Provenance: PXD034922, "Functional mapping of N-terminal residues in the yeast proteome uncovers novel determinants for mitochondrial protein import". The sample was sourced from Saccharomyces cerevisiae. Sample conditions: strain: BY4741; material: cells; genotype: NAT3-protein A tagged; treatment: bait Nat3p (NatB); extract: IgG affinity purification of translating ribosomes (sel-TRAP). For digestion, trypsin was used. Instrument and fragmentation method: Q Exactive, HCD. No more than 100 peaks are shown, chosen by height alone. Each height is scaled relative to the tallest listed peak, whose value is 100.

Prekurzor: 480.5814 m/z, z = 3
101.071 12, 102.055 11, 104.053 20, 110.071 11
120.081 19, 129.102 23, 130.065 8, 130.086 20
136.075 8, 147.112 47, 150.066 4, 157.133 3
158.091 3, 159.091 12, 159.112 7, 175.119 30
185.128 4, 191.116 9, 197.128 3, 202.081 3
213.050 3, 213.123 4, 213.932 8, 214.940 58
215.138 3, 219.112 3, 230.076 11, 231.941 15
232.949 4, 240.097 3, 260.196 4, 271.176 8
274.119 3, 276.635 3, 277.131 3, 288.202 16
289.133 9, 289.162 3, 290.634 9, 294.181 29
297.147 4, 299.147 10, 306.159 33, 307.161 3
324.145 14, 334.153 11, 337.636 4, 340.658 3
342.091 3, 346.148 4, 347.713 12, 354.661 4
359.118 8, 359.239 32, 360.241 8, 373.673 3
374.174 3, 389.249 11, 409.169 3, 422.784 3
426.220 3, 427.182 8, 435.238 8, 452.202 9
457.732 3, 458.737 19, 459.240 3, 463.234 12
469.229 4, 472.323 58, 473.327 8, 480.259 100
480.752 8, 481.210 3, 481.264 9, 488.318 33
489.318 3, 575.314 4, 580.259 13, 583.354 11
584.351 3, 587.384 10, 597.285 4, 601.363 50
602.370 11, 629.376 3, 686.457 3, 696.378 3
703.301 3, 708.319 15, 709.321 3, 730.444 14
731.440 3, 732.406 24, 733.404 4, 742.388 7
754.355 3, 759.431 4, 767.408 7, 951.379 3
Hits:
1) WHQQQMELALR (strong)
Molecular formula: C63H98N20O17S
Theoretical neutral mass: 1438.7140 Da
Backbone bonds with an ion: 9 of 10
Protein: General negative regulator of transcription subunit 3 (NOT3, P06102)
Location: 179-189
Taxon: Saccharomyces cerevisiae
Precursor neutral mass: 1438.722 Da
Fragment annotation: 101.071 is imm(Q) | 102.055 is imm(E) | 104.053 is imm(M) | 110.071 is imm(H) | 158.091 is y1-NH3 | 159.091 is imm(W) | 175.119 is y1 | 271.176 is y2-NH3 | 288.202 is y2 | 290.634 is b4++ | 324.145 is b2 | 346.148 is b5-NH3++ | 354.661 is b5++ | 359.239 is y3 | 360.241 is y3 13C | 374.174 is int(MEL) | 452.202 is b3 | 472.323 is y4 | 473.327 is y4 13C | 580.259 is b4 | 583.354 is y5-H2O | 601.363 is y5 | 602.370 is y5 13C | 708.319 is b5 | 709.321 is b5 13C | 732.406 is y6 | 733.404 is y6 13C | 951.379 is b7-NH3
Another precursor seems to contribute: DNEIVTIR/2 at m/z 480.26, with 230.076 is b2 | 359.118 is b3 | 389.249 is y3 | 488.318 is y4 | 730.444 is y6